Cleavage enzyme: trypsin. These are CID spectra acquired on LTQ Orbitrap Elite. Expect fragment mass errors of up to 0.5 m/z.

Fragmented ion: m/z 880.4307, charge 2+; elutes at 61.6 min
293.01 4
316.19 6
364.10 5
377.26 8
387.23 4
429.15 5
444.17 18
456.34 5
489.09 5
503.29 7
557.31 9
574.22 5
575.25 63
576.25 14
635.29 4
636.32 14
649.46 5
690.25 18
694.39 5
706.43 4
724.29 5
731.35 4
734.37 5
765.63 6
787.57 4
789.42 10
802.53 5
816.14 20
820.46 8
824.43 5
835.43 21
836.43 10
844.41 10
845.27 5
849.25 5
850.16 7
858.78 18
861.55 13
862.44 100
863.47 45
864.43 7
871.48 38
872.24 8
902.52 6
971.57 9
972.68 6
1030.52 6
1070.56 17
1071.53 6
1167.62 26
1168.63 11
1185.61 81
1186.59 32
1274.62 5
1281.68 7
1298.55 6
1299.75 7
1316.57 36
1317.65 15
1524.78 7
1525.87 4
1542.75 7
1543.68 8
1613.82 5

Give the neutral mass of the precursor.
Neutral mass = 2 × (m/z − 1.00728) = 1758.847 Da.

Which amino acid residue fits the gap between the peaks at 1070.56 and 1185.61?
The distance between the peaks is 115.05, which fits the residue mass of aspartate (D), 115.03.

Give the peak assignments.
387.23 a3
444.17 y4
557.31 y5-H2O
575.25 y5
576.25 y5 13C
690.25 y6
789.42 y7
816.14 y14 2+
871.48 prec-H2O 2+
902.52 y8
971.57 b8
972.68 b8 13C
1030.52 y9
1070.56 b9
1071.53 b9 13C
1167.62 b10-H2O
1185.61 b10
1186.59 b10 13C
1298.55 b11-H2O
1299.75 b11-NH3
1316.57 b11
1317.65 b11 13C
1524.78 b13-H2O
1525.87 b13-H2O 13C
1542.75 b13
1543.68 b13 13C

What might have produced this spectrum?
#1 EREESVQLVDMPEAK (prob. 99%)

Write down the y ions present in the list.
y4, y5, y6, y7, y8, y9 and y14.

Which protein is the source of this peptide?
Isoleucine--tRNA ligase (ileS, A0A7V9Z528), residues 775 to 789.

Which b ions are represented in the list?
b8, b9, b10, b11 and b13.

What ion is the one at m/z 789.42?
At m/z 789.42: y7, corresponding to the last 7 residues (VDMPEAK), charge 1+.